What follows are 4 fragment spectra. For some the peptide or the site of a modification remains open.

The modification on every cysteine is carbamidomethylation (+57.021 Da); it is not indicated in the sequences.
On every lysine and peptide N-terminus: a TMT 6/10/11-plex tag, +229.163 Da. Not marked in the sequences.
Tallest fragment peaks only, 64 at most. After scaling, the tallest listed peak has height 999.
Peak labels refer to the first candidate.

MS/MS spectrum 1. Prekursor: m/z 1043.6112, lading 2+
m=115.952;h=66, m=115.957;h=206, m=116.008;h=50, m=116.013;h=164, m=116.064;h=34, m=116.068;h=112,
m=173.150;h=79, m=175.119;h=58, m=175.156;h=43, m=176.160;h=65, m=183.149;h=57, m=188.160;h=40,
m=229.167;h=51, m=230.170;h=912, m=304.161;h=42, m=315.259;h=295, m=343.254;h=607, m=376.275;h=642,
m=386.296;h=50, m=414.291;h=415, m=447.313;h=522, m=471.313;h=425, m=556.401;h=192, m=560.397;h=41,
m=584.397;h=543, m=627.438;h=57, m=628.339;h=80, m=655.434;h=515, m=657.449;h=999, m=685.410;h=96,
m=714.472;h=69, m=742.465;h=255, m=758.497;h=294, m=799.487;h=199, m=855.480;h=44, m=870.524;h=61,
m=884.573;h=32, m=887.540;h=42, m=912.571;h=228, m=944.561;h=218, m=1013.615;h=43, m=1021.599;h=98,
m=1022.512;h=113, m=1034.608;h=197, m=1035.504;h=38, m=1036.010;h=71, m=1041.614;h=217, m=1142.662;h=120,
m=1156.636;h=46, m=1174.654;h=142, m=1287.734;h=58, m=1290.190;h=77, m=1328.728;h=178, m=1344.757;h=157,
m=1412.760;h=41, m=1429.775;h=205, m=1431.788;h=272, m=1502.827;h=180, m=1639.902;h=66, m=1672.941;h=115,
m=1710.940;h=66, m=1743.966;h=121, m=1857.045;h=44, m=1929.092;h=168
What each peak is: 230.17 -> tag ion; 315.26 -> a1; 343.25 -> b1; 376.28 -> y1; 386.30 -> a2; 414.29 -> b2; 447.31 -> y2; 471.31 -> b3; 556.40 -> a4; 560.40 -> y3; 584.40 -> b4; 627.44 -> a5; 655.43 -> b5; 657.45 -> y4; 714.47 -> a6; 742.47 -> b6; 758.50 -> y5; 799.49 -> b7; 884.57 -> a8; 887.54 -> y6; 912.57 -> b8; 944.56 -> y7; 1013.62 -> a9; 1034.61 -> p-H2O++; 1041.61 -> b9; 1142.66 -> b10; 1156.64 -> y9-H2O; 1174.65 -> y9; 1287.73 -> y10; 1328.73 -> b12; 1344.76 -> y11; 1429.78 -> b13; 1431.79 -> y12; 1502.83 -> y13; 1639.90 -> b15; 1672.94 -> y15; 1710.94 -> b16; 1743.97 -> y16
Likeliest peptide: IAGLASGLETGETPIAK 0.99
Monoisotopic mass: 2085.2087 Da | Precursor error: -0.4 ppm | Matched intensity: 83% | Cleavages seen: 16 of 16 | Protein: Sodium/potassium-transporting ATPase subunit alpha (R4VGQ9) | Observed mass: 2085.208 Da

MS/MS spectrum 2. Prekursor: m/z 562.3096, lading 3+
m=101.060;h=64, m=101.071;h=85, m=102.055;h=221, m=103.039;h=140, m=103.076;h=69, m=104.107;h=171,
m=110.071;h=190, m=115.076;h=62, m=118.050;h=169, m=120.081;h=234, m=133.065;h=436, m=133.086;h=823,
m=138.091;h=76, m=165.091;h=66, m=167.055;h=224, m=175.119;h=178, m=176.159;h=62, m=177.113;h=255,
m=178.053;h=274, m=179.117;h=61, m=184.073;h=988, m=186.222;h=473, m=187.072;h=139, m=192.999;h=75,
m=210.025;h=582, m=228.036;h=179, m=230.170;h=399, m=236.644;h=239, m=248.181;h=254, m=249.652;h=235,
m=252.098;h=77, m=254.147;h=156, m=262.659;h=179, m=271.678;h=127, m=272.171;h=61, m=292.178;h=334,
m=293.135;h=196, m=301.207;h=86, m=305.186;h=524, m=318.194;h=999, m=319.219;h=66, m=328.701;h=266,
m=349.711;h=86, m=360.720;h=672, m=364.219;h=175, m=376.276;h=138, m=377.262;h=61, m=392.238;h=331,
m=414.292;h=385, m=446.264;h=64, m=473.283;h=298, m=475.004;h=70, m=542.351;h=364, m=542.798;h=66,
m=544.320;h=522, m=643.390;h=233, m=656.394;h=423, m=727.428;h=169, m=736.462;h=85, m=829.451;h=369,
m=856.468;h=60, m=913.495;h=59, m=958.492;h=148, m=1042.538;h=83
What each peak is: 101.07 -> imm(Q); 102.06 -> imm(E); 175.12 -> y1; 230.17 -> tag ion; 301.21 -> b1; 414.29 -> b2; 473.28 -> y4; 542.35 -> b3; 544.32 -> y5; 643.39 -> y6; 656.39 -> b4; 727.43 -> b5; 829.45 -> y8; 856.47 -> b6; 913.50 -> b7; 958.49 -> y9; 1042.54 -> b8
Likeliest peptide: ALQNAEGEVAALNR 0.99
Monoisotopic mass: 1683.9107 Da | Precursor error: -2.2 ppm | Matched intensity: 27% | Cleavages seen: 11 of 13 | Protein: Tropomyosin (A4URH3) | Observed mass: 1683.907 Da

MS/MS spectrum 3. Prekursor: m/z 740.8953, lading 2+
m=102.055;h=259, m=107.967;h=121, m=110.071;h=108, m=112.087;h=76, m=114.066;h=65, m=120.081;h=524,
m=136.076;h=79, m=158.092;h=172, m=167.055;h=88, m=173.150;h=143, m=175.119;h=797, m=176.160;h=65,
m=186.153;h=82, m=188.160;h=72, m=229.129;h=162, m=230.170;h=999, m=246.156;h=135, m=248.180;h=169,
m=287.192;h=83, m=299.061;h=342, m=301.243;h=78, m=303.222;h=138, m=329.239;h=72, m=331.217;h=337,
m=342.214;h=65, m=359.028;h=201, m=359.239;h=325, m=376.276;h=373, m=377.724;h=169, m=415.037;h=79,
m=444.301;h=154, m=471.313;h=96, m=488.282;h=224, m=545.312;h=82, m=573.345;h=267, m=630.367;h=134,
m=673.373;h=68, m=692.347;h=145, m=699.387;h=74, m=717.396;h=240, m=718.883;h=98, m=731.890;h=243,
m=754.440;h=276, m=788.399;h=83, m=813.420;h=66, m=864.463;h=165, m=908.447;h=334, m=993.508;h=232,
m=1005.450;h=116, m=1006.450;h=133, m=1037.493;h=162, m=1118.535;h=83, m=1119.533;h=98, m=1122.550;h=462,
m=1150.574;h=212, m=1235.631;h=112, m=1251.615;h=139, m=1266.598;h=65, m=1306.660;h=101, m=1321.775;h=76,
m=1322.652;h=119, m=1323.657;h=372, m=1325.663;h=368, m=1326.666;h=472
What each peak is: 102.06 -> imm(E); 112.09 -> imm(R-NH3); 120.08 -> imm(F); 158.09 -> y1-NH3; 175.12 -> y1; 229.13 -> y2-NH3; 230.17 -> tag ion; 246.16 -> y2; 303.22 -> a1; 331.22 -> b1; 342.21 -> y3-NH3; 359.24 -> y3; 444.30 -> b2; 488.28 -> y4; 573.35 -> b3; 630.37 -> b4; 699.39 -> b5-H2O; 717.40 -> b5; 731.89 -> p-H2O++; 864.46 -> b6; 908.45 -> y8; 993.51 -> b7; 1037.49 -> y9; 1122.55 -> b8; 1150.57 -> y10; 1235.63 -> b9; 1306.66 -> b10
Likeliest peptide: TLEGSFEEIAR 0.99
Monoisotopic mass: 1479.7772 Da | Precursor error: -0.8 ppm | Matched intensity: 57% | Cleavages seen: 10 of 10 | Protein: DNA damage-binding protein 1 (DDB1, A0A1L5YR24) | Observed mass: 1479.776 Da

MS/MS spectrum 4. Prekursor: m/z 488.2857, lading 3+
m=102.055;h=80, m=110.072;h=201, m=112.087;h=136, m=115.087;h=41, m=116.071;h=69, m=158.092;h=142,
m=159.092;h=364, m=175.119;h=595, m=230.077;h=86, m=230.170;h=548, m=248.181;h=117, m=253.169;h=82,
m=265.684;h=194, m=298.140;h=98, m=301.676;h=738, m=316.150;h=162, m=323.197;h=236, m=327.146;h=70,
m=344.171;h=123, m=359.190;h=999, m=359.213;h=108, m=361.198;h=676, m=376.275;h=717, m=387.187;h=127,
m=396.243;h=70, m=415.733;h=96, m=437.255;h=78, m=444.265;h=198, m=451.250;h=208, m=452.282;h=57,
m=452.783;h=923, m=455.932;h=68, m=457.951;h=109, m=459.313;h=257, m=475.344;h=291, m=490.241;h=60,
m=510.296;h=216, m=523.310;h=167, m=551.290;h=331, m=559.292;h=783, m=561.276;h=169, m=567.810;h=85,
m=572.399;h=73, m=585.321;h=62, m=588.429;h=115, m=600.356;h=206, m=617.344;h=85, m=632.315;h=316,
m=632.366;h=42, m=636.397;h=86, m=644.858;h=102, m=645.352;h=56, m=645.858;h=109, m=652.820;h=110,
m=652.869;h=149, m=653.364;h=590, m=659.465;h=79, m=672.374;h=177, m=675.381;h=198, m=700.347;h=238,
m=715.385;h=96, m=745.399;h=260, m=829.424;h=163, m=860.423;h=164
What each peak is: 112.09 -> imm(R-NH3); 158.09 -> y1-NH3; 175.12 -> y1; 230.17 -> tag ion; 396.24 -> y4++; 444.27 -> b2; 452.78 -> y5++; 510.30 -> y6++; 559.29 -> b3; 567.81 -> y7++; 672.37 -> b4; 675.38 -> y3-NH3
Likeliest peptide: VDDIVCKR 0.80 or other 0.20
Observed mass: 1461.835 Da

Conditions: Species: Eriocheir sinensis. Proteome profiling of the androgenic gland of the Chinese mitten crab, part of a genome project that combined multiple omics to study sexual development. Androgenic gland samples from three crabs were analysed with no experimental groups. Digestion was done with trypsin. Instrument: Q Exactive HF (fragmentation by HCD).